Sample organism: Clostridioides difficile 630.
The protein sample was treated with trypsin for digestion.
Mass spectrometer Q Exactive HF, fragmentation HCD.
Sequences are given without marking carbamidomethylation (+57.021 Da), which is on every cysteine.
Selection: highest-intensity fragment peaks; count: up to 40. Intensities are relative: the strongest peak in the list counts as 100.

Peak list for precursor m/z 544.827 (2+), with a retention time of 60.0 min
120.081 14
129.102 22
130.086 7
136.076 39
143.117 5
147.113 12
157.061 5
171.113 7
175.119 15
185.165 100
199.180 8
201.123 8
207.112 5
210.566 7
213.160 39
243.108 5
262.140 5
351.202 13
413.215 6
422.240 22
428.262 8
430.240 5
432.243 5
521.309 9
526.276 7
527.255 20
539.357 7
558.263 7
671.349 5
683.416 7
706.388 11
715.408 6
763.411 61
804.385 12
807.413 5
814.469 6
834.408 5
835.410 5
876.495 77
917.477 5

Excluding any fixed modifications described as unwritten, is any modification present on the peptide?
No.

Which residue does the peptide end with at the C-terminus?
That is lysine (K).

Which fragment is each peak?
147.113 y1 +K, 351.202 y3 +GF, 422.240 y4 +A, 521.309 y5 +V, 706.388 y7 +GQ, 763.411 y8 +G, 876.495 y9 +L, 213.160 b2 +VI, 129.102 y1-H2O, 130.086 y1-NH3, 430.240 y9-NH3++, 185.165 a2, 143.117 int. LG-CO, 171.113 int. LG, 243.108 int. GGQ, 120.081 imm F

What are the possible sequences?
VILGGQVAGFK (confidence 99%)

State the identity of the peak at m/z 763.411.
m/z 763.411 is assigned as y8, that is, the last 8 residues (GGQVAGFK), charge 1+.

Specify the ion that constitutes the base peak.
Peak at m/z 185.165, assigned a2: the first 2 residues (VI), charge 1+, minus CO.